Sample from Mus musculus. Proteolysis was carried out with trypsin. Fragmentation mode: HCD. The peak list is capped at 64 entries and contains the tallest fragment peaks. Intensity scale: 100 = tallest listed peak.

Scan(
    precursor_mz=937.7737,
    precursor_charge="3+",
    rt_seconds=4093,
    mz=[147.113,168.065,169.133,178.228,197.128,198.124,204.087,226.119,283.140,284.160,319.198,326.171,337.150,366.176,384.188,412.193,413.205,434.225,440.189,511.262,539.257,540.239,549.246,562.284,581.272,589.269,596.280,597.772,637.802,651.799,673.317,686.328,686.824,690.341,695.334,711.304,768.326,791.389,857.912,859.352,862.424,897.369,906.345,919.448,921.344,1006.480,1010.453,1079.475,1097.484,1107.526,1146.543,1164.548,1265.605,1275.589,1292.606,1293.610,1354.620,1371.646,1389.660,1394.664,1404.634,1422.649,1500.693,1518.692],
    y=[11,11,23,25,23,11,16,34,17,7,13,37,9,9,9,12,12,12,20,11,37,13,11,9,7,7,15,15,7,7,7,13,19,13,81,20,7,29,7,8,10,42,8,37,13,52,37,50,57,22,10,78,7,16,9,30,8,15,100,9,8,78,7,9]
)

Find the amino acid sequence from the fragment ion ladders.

Precursor m/z 937.7737, charge 3+, neutral mass 2810.299 Da.

Series: y; read from: C-terminus; start: water plus a proton (19.018):
y1 147.113: +128.095 = K
y3 319.198: +172.085 = a mass that would fit A + T
y4 434.225: +115.027 = D
y5 562.284: +128.059 = Q
y6 690.341: +128.057 = Q
y7 791.389: +101.048 = T
y8 862.424: +71.035 = A
y9 919.448: +57.024 = G
y10 1006.480: +87.032 = S
y11 1107.526: +101.046 = T
y12 1164.548: +57.022 = G
y13 1292.606: +128.058 = Q
y14 1389.660: +97.054 = P
y15 1518.692: +129.032 = E
The last y ion falls 1292.61 short of MH+, which corresponds to an unassigned stretch

b series, N-terminal residue first, counted from a proton (1.007):
b? 440.189: +439.182 = an unassigned stretch
b? 539.257: +99.068 = V
b? 596.280: +57.023 = G
b? 711.304: +115.024 = a mass that would fit D
b? 768.326: +57.022 = G
b? 897.369: +129.043 = E
b? 1010.453: +113.084 = L/I
b? 1097.484: +87.031 = S
b? 1293.610: +196.126 = a mass that would fit P + V
b? 1422.649: +129.039 = E

The steps fix <gap 439.182>VG<gap 115.024>GELS<gap 196.126>EPQGTSGATQQD<gap 172.085>K, where a mass stands for residues that they leave open. Each L may be isoleucine.

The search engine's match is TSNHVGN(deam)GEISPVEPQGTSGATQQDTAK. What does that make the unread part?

TSNH weighs 439.182, for the gap of 439.182.
N(deam) weighs 115.027, for the gap of 115.024.
PV weighs 196.121, for the gap of 196.126.
TA weighs 172.085, for the gap of 172.085.
Peptide mass: 2810.295 Da (calculated).

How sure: confident
Ions assigned: y1 (147.113); int PV-CO (169.133); int PV (197.128); int PQ-CO (198.124); int PQ (226.119); int PQG (283.140); int SPV (284.160); y3 (319.198); int PVE (326.171); int PQGT (384.188); a4 (412.193); int SPVE (413.205); y4 (434.225); b4 (440.189); a5 (511.262); b5 (539.257); b11-H2O 2+ (540.239); b11 2+ (549.246); y5 (562.284); b6 (596.280); b12 2+ (597.772); y13-H2O 2+ (637.802); y6-NH3 (673.317); y14-H2O 2+ (686.328); y14-NH3 2+ (686.824); y6 (690.341); y14 2+ (695.334); b7 (711.304); b8 (768.326); y7 (791.389); y17 2+ (857.912); y8 (862.424); b9 (897.369); y9 (919.448); y10 (1006.480); b10 (1010.453); b11-H2O (1079.475); b11 (1097.484); y11 (1107.526); y12-H2O (1146.543); y12 (1164.548); a13 (1265.605); b13-H2O (1275.589); y13 (1292.606); b13 (1293.610); y14-H2O (1371.646); y14 (1389.660); b14-H2O (1404.634); b14 (1422.649); y15-H2O (1500.693); y15 (1518.692)